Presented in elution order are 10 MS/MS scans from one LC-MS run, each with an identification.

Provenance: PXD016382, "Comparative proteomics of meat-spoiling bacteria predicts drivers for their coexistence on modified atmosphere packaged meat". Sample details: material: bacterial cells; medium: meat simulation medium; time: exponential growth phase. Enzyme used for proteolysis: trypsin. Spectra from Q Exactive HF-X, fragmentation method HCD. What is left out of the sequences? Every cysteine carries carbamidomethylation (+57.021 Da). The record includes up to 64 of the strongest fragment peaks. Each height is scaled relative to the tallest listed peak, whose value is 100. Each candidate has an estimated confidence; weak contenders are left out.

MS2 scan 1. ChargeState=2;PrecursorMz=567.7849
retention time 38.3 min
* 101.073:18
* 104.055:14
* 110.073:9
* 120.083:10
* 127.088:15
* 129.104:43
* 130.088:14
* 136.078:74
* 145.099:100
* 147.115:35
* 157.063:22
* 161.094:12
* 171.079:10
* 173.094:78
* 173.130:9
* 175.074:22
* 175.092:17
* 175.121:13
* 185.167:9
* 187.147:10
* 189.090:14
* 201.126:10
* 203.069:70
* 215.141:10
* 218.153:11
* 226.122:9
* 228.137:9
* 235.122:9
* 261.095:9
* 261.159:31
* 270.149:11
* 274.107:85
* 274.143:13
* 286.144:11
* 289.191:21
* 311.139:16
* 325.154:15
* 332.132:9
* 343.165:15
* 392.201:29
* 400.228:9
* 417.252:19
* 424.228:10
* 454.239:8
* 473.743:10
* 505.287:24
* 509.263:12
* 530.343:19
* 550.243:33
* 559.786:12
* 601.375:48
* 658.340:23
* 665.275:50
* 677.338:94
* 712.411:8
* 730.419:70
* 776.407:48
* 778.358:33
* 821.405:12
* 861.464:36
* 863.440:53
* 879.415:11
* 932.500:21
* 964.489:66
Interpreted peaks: 101.07 = imm Q; 104.06 = imm M; 129.10 = y1-H2O; 130.09 = y1-NH3; 147.12 = y1; 175.07 = a2; 201.13 = y2-NH3; 203.07 = b2; 218.15 = y2; 274.11 = b3; 289.19 = y3; 332.13 = AME internal; 400.23 = y4-NH3; 417.25 = y4; 601.38 = y6; 712.41 = y7-H2O; 730.42 = y7; 861.46 = y8; 932.50 = y9
Sequences that fit: {"SDAMEAIQAAK": "confident, 99%"}

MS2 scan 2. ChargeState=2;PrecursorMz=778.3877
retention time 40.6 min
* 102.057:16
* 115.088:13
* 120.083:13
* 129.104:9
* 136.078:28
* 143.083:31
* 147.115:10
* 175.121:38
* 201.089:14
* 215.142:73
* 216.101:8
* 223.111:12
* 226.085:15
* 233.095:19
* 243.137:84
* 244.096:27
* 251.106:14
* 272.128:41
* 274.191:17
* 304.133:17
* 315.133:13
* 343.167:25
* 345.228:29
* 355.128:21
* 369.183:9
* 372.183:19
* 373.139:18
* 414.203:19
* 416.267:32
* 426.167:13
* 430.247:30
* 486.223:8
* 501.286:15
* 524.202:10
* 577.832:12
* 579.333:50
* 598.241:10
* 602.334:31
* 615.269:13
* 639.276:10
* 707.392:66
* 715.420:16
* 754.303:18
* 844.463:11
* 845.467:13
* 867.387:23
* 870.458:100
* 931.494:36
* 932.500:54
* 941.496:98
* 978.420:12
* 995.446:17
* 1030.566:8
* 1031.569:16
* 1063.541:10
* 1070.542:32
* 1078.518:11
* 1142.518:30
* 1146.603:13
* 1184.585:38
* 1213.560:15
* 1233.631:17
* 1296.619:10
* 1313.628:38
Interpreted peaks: 102.06 = imm E; 115.09 = AA-CO internal; 136.08 = imm Y; 143.08 = AA internal; 175.12 = y1; 201.09 = EA internal; 215.14 = a2; 216.10 = EN-CO internal; 226.09 = EN-H2O internal; 243.14 = b2; 244.10 = EN internal; 274.19 = y2; 315.13 = NEA internal; 345.23 = y3; 355.13 = EEN-H2O internal; 372.18 = b3; 373.14 = EEN internal; 416.27 = y4; 486.22 = b4; 579.33 = y5; 598.24 = b5-NH3; 615.27 = b5; 707.39 = y6; 870.46 = y7; 941.50 = y8; 1070.54 = y9; 1184.59 = y10; 1313.63 = y11
Sequences that fit: {"LEENEAYQYAAVR": "confident, 99%"}
Probable second peptide in the scan: YSASDVSEITAPSAR [z=2] - 251.11 = b2; 430.25 = y4; 501.29 = y5; 524.20 = b5; 602.33 = y6; 715.42 = y7; 844.46 = y8; 931.49 = y9; 1030.57 = y10

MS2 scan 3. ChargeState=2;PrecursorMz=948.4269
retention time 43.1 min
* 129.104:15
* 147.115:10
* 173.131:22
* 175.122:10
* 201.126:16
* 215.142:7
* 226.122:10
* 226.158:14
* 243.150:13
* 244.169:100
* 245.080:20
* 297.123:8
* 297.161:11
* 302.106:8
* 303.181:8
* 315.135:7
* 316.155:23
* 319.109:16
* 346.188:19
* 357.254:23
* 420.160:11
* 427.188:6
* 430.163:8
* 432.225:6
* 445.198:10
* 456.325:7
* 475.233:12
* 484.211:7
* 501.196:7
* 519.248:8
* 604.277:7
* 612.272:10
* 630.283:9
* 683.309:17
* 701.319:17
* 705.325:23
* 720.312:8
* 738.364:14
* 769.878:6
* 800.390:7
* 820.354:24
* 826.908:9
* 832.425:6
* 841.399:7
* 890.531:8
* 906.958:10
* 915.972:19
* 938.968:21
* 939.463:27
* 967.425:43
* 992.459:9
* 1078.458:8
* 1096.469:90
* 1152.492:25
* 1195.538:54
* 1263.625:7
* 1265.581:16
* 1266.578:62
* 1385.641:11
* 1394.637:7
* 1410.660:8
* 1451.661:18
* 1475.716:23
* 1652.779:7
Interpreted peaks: 173.13 = a2; 175.12 = y1; 201.13 = b2; 245.08 = DE internal; 297.12 = EGQ-H2O internal; 315.14 = EGQ internal; 316.16 = b3; 346.19 = y3; 427.19 = b4-H2O; 430.16 = DEGQ internal; 445.20 = b4; 475.23 = y4; 484.21 = y8++; 604.28 = y5; 612.27 = b6-H2O; 630.28 = b6; 683.31 = b7-H2O; 701.32 = b7; 705.33 = y6; 800.39 = b8; 820.35 = y7; 967.43 = y8; 1078.46 = y9-H2O; 1096.47 = y9; 1195.54 = y10; 1266.58 = y11; 1394.64 = y12; 1451.66 = y13
Sequences that fit: {"SLDEGQAVEFDTEEGNR": "confident, 99%"}

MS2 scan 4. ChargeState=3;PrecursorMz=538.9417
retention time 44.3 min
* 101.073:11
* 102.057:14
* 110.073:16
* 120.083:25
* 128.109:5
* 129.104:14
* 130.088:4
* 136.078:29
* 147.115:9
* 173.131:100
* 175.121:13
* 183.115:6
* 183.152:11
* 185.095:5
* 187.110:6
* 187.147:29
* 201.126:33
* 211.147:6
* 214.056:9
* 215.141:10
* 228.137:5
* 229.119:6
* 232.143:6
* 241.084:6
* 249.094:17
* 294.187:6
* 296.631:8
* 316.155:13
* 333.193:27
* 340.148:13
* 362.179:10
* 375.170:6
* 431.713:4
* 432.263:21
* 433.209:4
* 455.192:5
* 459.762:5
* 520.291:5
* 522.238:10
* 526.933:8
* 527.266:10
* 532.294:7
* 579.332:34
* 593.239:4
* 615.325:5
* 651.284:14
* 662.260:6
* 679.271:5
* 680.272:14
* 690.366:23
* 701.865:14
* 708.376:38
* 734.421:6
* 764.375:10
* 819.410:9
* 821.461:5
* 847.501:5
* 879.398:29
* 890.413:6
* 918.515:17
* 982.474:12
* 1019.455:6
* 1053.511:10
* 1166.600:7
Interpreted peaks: 101.07 = a1; 102.06 = imm E; 110.07 = imm H; 120.08 = imm F; 175.12 = y1; 232.14 = y2; 241.08 = b2-NH3; 296.63 = b5-H2O++; 333.19 = y3; 340.15 = b6-H2O++; 432.26 = y4; 455.19 = b4-H2O; 459.76 = y8++; 579.33 = y5; 593.24 = b5-NH3; 680.27 = b6-NH3; 690.37 = y6-H2O; 708.38 = y6; 821.46 = y7; 890.41 = b8-NH3; 918.52 = y8; 1019.46 = b9-NH3
Sequences that fit: {"QESQHSPIEFVTGR": "confident, 99%"}

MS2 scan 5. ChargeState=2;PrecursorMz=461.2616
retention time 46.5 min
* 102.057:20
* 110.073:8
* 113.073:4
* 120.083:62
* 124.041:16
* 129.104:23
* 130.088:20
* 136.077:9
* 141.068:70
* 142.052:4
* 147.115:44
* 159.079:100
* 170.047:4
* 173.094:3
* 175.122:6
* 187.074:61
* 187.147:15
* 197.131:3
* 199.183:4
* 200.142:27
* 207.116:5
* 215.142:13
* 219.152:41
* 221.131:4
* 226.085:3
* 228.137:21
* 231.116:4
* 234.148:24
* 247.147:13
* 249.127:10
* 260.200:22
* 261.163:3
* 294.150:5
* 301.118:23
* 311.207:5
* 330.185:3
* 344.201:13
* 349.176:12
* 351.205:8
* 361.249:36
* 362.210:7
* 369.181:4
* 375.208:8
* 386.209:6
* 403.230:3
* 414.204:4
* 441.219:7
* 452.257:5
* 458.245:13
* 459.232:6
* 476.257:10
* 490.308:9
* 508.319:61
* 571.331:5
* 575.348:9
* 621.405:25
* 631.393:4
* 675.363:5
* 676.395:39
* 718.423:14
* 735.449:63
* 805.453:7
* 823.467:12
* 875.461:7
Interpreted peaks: 102.06 = imm E; 120.08 = imm F; 129.10 = y1-H2O; 130.09 = y1-NH3; 147.12 = y1; 159.08 = a2; 187.07 = b2; 187.15 = TI-CO internal; 197.13 = TI-H2O internal; 200.14 = NI-CO internal; 215.14 = TI internal; 221.13 = FT-CO internal; 228.14 = NI internal; 231.12 = FT-H2O internal; 249.13 = FT internal; 260.20 = y2; 261.16 = IF internal; 301.12 = b3; 311.21 = y5++; 344.20 = IFT-H2O internal; 361.25 = y3; 362.21 = IFT internal; 375.21 = NIF internal; 386.21 = a4; 414.20 = b4; 452.26 = parent-H2O++; 476.26 = NIFT internal; 490.31 = y4-H2O; 508.32 = y4; 621.41 = y5; 718.42 = y6-NH3; 735.45 = y6
Sequences that fit: {"GENIFTIK": "confident, 99%"}

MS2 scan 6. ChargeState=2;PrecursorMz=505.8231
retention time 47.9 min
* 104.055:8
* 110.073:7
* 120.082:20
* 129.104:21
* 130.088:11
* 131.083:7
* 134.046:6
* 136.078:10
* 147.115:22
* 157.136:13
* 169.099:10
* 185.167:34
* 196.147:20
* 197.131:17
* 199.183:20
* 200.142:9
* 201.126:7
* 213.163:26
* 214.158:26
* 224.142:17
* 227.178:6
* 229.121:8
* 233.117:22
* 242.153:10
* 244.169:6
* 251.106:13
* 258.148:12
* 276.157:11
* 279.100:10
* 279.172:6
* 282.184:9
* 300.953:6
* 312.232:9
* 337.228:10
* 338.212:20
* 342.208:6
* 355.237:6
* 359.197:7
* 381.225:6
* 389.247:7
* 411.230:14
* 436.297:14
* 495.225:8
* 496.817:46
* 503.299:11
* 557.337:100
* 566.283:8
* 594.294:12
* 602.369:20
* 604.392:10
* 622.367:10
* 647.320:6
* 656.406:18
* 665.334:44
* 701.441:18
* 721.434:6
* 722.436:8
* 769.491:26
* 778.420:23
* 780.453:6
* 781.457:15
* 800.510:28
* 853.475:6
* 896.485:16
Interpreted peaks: 129.10 = y1-H2O; 130.09 = y1-NH3; 147.12 = y1; 214.16 = a2; 224.14 = b2-H2O; 242.15 = b2; 258.15 = y2-H2O; 276.16 = y2; 279.17 = y5++; 282.18 = PAI internal; 337.23 = b3-H2O; 338.21 = b3-NH3; 355.24 = b3; 389.25 = y3; 411.23 = PAIE internal; 436.30 = b4-H2O; 496.82 = parent-H2O++; 557.34 = y5; 604.39 = b6-H2O; 656.41 = y6; 769.49 = y7
Sequences that fit: {"QLLVPAIEK": "confident, 99%"}

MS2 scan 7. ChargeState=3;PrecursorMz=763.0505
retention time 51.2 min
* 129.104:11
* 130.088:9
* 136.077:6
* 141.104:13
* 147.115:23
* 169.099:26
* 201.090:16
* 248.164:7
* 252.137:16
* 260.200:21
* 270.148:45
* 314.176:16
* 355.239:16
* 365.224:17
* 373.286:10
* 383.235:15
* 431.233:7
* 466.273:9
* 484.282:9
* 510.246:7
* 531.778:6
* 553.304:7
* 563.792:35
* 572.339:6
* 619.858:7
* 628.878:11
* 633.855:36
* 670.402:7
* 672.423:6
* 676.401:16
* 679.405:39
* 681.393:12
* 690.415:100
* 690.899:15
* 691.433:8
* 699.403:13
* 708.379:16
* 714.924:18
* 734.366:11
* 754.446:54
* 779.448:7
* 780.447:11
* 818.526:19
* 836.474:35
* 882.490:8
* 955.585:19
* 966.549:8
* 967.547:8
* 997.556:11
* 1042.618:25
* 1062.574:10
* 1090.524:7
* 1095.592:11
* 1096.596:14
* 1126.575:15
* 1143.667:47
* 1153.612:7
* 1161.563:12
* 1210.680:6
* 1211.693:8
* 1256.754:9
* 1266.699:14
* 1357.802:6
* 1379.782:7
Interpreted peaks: 129.10 = y1-H2O; 130.09 = y1-NH3; 136.08 = imm Y; 147.12 = y1; 248.16 = y2; 510.25 = b11++; 563.79 = y9++; 734.37 = b8; 882.49 = y7; 1062.57 = y9-CH4SO; 1090.52 = b12; 1126.58 = y9; 1161.56 = b13
Sequences that fit: {"ANSGHPGLPMGAAPM[+15.9949]AYTLWTK": "probable, 90%"}

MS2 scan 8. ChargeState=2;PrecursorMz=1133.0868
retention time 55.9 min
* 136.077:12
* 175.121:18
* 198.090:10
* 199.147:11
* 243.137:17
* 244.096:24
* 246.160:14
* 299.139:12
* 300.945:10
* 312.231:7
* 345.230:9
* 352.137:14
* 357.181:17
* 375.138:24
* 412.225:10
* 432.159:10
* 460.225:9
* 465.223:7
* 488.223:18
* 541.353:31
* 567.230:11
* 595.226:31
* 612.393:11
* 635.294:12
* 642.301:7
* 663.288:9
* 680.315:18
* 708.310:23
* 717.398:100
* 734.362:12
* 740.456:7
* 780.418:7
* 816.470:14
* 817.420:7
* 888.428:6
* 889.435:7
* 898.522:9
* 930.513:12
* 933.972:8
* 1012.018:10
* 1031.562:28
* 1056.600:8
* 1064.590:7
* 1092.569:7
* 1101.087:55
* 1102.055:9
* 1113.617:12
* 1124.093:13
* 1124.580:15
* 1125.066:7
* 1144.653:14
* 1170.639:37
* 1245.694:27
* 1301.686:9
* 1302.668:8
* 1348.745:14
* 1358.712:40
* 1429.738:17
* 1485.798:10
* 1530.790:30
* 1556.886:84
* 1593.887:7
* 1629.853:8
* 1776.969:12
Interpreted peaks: 175.12 = y1; 244.10 = b3; 246.16 = y2; 345.23 = y3; 375.14 = b4; 488.22 = b5; 541.35 = y5; 612.39 = y6; 635.29 = b6; 734.36 = b7; 740.46 = y8; 898.52 = y10; 1056.60 = y12; 1113.62 = y13; 1170.64 = y14; 1301.69 = y15; 1358.71 = y16; 1429.74 = y17; 1530.79 = y18; 1629.85 = y19
Sequences that fit: {"GADMIFVTAGMGGGTGTGAAPVVAR via the M+1 peak": "probable, 90%"}

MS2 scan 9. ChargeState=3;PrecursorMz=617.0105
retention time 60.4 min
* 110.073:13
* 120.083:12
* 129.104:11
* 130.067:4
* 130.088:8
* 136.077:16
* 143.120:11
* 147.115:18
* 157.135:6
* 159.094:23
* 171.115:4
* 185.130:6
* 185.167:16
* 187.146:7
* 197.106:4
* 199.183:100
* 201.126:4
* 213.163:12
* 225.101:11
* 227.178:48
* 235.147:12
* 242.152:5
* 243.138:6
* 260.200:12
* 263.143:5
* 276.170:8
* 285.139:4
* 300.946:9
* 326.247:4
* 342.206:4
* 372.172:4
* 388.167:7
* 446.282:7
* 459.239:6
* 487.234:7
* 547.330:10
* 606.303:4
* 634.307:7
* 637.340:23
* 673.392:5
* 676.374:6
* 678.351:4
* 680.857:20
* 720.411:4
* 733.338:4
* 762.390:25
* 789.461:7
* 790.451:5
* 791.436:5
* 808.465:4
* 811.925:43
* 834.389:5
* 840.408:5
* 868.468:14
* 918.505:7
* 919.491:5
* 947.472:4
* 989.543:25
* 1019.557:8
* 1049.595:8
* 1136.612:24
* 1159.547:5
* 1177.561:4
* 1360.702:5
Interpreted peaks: 110.07 = imm H; 120.08 = imm F; 129.10 = y1-H2O; 130.09 = y1-NH3; 136.08 = imm Y; 147.12 = y1; 159.09 = imm W; 185.17 = LV-CO internal; 197.11 = SH-CO internal; 199.18 = a2; 213.16 = LV internal; 225.10 = SH internal; 227.18 = b2; 235.15 = VY-CO internal; 243.14 = EL internal; 260.20 = y2; 263.14 = VY internal; 285.14 = HF internal; 326.25 = b3; 372.17 = SHF internal; 388.17 = YSH internal; 446.28 = y3; 487.23 = VYSH internal; 547.33 = y4; 637.34 = y10++; 676.37 = y5; 680.86 = y11++; 762.39 = y12++; 789.46 = y6; 811.93 = y13++; 868.47 = y14++; 918.51 = y7; 989.54 = y8; 1136.61 = y9; 1360.70 = y11
Sequences that fit: {"LLVYSHFAELETWLK": "confident, 99%"}

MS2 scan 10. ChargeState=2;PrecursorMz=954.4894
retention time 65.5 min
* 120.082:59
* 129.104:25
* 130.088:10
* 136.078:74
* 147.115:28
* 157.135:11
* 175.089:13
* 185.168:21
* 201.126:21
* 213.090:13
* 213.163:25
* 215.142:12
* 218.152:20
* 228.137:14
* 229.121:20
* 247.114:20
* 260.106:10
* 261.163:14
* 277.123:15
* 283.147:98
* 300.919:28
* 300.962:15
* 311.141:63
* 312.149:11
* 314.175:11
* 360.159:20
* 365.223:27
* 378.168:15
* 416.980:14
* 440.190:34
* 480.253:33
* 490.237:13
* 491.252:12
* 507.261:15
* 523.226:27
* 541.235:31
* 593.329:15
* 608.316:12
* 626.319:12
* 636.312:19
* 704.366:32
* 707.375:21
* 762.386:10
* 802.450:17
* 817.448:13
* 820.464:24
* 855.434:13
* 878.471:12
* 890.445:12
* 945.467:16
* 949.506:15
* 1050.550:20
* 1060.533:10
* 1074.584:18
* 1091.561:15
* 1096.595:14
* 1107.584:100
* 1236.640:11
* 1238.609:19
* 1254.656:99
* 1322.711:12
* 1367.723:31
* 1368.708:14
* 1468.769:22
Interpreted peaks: 120.08 = imm F; 129.10 = y1-H2O; 130.09 = y1-NH3; 136.08 = imm Y; 147.12 = y1; 201.13 = y2-NH3; 215.14 = TL internal; 218.15 = y2; 228.14 = LN internal; 229.12 = LD internal; 261.16 = LF internal; 277.12 = FE internal; 283.15 = a2; 311.14 = b2; 360.16 = FET-H2O internal; 365.22 = y3; 378.17 = FET internal; 440.19 = b3; 480.25 = y4; 490.24 = NLDF internal; 491.25 = FETL internal; 523.23 = b4-H2O; 541.24 = b4; 593.33 = y5; 636.31 = b5-H2O; 707.38 = y6; 802.45 = y7-H2O; 820.46 = y7; 945.47 = parent-H2O++; 949.51 = y8; 1050.55 = y9; 1107.58 = y10; 1236.64 = y11-H2O; 1254.66 = y11; 1367.72 = y12; 1468.77 = y13
Sequences that fit: {"YFETLFGTELNLDFAK": "confident, 99%"}